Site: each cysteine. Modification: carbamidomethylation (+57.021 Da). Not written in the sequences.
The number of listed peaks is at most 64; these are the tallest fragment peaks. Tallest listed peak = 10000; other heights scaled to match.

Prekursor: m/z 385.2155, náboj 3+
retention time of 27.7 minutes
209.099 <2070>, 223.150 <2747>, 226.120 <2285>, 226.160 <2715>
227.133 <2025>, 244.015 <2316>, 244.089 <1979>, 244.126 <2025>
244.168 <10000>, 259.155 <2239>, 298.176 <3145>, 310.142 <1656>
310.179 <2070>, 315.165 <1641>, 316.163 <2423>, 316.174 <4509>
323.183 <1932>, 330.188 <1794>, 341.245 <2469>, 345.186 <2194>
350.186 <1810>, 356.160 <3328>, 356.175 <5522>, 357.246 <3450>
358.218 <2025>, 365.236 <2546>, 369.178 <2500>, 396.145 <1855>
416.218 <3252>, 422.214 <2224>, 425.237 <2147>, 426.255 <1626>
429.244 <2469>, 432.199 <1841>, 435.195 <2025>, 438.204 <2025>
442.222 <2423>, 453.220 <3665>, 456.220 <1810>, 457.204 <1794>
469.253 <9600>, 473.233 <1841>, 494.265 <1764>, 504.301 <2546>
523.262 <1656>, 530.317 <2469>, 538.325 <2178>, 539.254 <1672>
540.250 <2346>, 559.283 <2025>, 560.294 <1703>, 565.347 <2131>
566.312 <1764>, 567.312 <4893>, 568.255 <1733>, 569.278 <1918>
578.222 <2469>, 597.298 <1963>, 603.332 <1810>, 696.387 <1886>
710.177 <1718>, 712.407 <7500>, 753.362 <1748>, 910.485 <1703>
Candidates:
1) TKDPFAHLPK: likely, 75%
2) other: long shot, 25%
Precursor neutral mass: 1152.625 Da
Explained peaks: 244.168 = y2, 357.246 = y3, 442.222 = b4, 565.347 = y5, 712.407 = y6, 910.485 = b8

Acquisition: Proteins were cut into peptides with trypsin. These spectra were measured on timsTOF Pro.